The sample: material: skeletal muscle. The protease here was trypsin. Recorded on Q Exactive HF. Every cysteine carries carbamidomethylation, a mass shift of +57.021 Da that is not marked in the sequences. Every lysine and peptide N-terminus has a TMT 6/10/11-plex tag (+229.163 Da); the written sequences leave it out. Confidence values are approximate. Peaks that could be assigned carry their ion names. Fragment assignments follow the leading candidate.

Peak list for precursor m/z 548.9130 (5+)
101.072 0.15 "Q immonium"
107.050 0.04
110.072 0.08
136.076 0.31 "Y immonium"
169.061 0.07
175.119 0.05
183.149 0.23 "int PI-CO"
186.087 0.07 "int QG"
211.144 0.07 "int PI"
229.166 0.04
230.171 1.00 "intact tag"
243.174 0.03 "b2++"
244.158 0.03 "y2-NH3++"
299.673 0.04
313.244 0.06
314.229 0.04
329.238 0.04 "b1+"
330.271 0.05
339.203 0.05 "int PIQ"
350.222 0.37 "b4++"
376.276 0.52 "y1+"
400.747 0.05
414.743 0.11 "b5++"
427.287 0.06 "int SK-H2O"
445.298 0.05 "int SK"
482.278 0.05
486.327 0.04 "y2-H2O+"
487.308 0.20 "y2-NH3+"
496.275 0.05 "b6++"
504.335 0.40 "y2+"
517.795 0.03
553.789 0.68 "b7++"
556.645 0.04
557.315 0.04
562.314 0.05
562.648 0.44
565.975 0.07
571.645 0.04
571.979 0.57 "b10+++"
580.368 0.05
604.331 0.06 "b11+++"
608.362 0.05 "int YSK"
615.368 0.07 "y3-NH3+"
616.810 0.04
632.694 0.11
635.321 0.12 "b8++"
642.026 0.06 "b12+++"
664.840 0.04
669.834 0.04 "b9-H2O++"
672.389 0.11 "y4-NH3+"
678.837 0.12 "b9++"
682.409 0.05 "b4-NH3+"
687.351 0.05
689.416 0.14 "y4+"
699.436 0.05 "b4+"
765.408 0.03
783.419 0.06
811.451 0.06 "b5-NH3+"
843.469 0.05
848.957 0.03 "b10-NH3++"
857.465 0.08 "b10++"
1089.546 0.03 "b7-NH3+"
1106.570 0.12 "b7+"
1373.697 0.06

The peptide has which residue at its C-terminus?
K = lysine.

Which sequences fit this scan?
VRVDEYDYSKPIQGQQK
ID confidence: 99%

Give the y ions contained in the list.
y1, y2 and y4.